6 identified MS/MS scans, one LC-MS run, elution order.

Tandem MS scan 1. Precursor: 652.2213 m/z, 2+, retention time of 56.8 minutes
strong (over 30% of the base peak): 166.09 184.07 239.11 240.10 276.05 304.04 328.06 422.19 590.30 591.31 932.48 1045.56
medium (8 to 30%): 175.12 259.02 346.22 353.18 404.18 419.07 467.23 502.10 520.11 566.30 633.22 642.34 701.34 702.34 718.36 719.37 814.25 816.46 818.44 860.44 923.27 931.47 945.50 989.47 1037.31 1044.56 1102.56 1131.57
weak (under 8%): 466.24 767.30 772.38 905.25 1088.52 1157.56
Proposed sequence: C[+39.9949]C[+57.0215]DTDKC[+57.0215]NTF, probability 90%
Mass error: -2.7 ppm
Order not fixed by the main ion series: C1-C2, D5-C7
Labelled peaks:
166.09: y1
304.04: b2
419.07: b3
520.11: b4
923.27: b7
1037.31: b8
767.30: y6-NH3
502.10: b4-H2O
905.25: b7-H2O
276.05: a2

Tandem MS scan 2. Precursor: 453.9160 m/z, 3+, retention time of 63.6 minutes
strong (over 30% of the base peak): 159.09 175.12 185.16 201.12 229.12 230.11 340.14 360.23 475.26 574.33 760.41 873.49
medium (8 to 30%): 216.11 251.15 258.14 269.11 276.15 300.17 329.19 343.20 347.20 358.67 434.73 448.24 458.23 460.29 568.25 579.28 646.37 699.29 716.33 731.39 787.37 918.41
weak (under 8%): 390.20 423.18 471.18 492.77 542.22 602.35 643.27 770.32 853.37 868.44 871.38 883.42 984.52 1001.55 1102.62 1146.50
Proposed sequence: SGLTQLWVN[+0.9840]GKR, probability 99%
Mass error: -3.3 ppm
Order not fixed by the main ion series: S1-L3, G10-K11
Labelled peaks:
175.12: y1
360.23: y3
475.26: y4
574.33: y5
760.41: y6
873.49: y7
1001.55: y8
258.14: b3
458.23: y4-NH3
984.52: y8-NH3
492.77: y8-NH3²⁺
448.24: precursor-NH3³⁺
230.11: int TQ
300.17: int LW
343.20: int LTQ
159.09: immonium W

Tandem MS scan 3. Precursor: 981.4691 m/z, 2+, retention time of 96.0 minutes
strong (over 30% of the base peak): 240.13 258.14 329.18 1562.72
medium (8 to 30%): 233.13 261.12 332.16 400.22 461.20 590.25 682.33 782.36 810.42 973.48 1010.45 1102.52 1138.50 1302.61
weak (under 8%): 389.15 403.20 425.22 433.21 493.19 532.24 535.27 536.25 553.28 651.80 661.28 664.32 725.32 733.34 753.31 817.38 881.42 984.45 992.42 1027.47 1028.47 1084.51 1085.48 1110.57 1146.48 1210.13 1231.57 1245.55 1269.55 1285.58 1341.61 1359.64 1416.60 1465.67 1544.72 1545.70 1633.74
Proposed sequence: [+43.0058]-TLAAPYAEEYKEQMFK, probability 90%
Mass error: -0.2 ppm
Order not fixed by the main ion series: T1-L2, M14-K16
Labelled peaks:
425.22: y3
553.28: y4
682.33: y5
810.42: y6
973.48: y7
1102.52: y8
1231.57: y9
1302.61: y10
651.80: y10²⁺
1465.67: y11
733.34: y11²⁺
1562.72: y12
817.38: y13²⁺
258.14: b2
329.18: b3
400.22: b4
535.27: y4-H2O
536.25: y4-NH3
664.32: y5-H2O
1084.51: y8-H2O
1285.58: y10-NH3
1544.72: y12-H2O
1545.70: y12-NH3
240.13: b2-H2O
233.13: int PY-CO
261.12: int PY
332.16: int APY
389.15: int EQM
403.20: int AAPY
461.20: int PYAE
493.19: int YAEE
590.25: int PYAEE
753.31: int PYAEEY

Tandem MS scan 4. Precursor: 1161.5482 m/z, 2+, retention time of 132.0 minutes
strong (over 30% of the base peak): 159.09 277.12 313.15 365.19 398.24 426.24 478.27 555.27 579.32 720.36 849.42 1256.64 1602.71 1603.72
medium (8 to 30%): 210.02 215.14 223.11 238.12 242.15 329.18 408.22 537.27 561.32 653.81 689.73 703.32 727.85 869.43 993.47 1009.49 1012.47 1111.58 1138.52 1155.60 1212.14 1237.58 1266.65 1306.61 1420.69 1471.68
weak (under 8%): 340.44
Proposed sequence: GGLHITPDMSEVSFMPSAGIEF, probability 90%
Mass error: +4.8 ppm
Order not fixed by the main ion series: G1-H4, P7-S10, S13-F14, P16-F22
Labelled peaks:
720.36: y7
365.19: b4
478.27: b5
579.32: b6
1009.49: b10
1138.52: b11
1237.58: b12
1471.68: b14
1602.71: b15
277.12: y2-H2O
561.32: b6-H2O
1306.61: b13-H2O
653.81: b13-H2O²⁺
242.15: int AGI
313.15: int PSAG
329.18: int SAGI
426.24: int PSAGI
555.27: int PSAGIE
1603.72: b15 iso1

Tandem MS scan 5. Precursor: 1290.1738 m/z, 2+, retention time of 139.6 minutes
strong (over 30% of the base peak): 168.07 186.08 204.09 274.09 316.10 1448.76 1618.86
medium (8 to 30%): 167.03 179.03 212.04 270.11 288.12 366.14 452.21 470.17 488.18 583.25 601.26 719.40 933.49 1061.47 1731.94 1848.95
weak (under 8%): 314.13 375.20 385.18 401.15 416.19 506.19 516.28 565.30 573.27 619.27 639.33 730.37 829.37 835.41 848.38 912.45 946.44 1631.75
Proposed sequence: DATMSILDIGLPTGFIVDTDDLKK as its M+1 isotope, probability 90%
Order not fixed by the main ion series: D1-T3, M4-S5, L7-D8, G10-L11, P12-I16, V17-D18, T19-K24
Labelled peaks:
719.40: y6
933.49: y8
1448.76: y13
1618.86: y15
1731.94: y16
288.12: b3
506.19: b5
619.27: b6
270.11: b3-H2O
401.15: b4-H2O
488.18: b5-H2O
601.26: b6-H2O
829.37: b8-H2O
516.28: int PTGFI

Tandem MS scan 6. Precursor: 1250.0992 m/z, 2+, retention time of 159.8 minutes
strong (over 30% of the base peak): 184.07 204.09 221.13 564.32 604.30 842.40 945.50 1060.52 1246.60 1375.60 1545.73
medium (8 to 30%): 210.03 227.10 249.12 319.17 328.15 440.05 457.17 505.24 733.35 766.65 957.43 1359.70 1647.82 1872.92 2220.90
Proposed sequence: EEFSLFSLGIGFDVDYDFLER as its M+1 isotope, probability 90%
Order not fixed by the main ion series: E1-L8, G9-I10, G11-V14, Y16-D17, F18-R21
Labelled peaks:
564.32: y4
842.40: y6
957.43: y7
1375.60: y11
1545.73: y13

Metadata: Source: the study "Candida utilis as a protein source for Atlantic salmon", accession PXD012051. The sample is from Salmo salar. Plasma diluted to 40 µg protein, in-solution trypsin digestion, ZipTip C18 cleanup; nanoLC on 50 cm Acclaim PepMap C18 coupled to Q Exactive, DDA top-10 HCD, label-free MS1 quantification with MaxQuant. Sample conditions: material: blood plasma. The peptides result from digestion with trypsin. Analysis was carried out on Q Exactive.